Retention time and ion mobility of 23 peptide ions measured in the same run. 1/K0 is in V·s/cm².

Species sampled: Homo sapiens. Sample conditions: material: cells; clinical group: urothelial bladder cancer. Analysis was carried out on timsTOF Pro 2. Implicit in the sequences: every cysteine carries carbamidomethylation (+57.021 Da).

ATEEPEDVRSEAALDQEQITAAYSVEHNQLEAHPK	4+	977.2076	28.7	1.116
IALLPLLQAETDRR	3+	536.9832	37.4	0.795
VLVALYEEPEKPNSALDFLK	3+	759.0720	36.9	0.922
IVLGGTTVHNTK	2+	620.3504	11.9	0.941
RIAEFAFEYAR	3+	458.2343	28.0	0.759
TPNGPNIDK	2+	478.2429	8.8	0.758
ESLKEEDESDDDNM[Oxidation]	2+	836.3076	7.9	0.973
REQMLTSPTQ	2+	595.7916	12.9	0.858
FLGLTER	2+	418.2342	25.4	0.775
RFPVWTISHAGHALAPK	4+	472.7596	25.7	0.782
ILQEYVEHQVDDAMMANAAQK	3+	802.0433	32.3	1.018
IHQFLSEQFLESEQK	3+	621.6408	29.3	0.815
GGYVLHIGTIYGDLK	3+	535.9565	32.9	0.789
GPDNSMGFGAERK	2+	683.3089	11.7	0.920
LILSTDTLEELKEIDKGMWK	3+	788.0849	39.2	1.011
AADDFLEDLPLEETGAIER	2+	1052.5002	40.7	1.171
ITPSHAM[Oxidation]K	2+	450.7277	4.5	0.773
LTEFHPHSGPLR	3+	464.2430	13.1	0.799
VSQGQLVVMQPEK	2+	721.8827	21.2	0.964
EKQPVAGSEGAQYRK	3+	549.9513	6.5	0.821
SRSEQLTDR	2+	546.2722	6.0	0.817
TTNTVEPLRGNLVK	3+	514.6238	17.8	0.798
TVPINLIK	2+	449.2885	27.6	0.784